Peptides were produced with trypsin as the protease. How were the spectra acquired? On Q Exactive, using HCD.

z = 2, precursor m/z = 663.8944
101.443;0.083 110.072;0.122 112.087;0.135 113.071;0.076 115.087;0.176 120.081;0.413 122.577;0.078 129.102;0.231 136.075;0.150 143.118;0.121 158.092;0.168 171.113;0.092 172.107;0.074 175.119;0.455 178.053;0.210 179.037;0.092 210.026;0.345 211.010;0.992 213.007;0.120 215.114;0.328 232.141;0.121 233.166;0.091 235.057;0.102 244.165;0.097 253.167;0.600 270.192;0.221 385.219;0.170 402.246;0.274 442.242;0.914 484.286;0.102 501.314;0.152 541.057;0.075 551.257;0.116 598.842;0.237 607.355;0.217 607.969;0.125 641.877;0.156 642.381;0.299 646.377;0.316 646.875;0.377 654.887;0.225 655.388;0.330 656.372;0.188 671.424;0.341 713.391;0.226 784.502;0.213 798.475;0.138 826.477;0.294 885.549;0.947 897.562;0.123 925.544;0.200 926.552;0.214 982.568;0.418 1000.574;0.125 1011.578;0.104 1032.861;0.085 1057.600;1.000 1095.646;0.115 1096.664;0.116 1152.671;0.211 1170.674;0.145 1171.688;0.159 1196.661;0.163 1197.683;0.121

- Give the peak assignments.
  175.119 -> y1 +R; 232.141 -> y2 +G; 402.246 -> y4 +GL; 501.314 -> y5 +V; 671.424 -> y7 +GI; 784.502 -> y8 +L; 885.549 -> y9 +T; 1000.574 -> y10 +D; 1057.600 -> y11 +G; 607.355 -> y12++ +R; 270.192 -> b2 +IR; 442.242 -> b4 +GD; 656.372 -> b6 +TL; 713.391 -> b7 +G; 826.477 -> b8 +I; 925.544 -> b9 +V; 982.568 -> b10 +G; 1095.646 -> b11 +L; 1152.671 -> b12 +G; 158.092 -> y1-NH3; 215.114 -> y2-NH3; 385.219 -> y4-NH3; 484.286 -> y5-NH3; 1196.661 -> y12-NH3; 598.842 -> y12-NH3++; 253.167 -> b2-NH3; 654.887 -> precursor-H2O++; 655.388 -> precursor-NH3++; 143.118 -> int. LG-CO; 171.113 -> int. LG; 112.087 -> immonium R-NH3; 926.552 -> b9 isotope

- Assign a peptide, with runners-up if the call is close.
  IRGDTLGIVGLGR
Confidence: 99%
Also possible: none

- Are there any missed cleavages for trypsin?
  The enzyme failed to cut after R2, giving a count of 1.

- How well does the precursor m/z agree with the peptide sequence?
  The theoretical value, m/z 663.8962, yields a relative error of -2.8 ppm.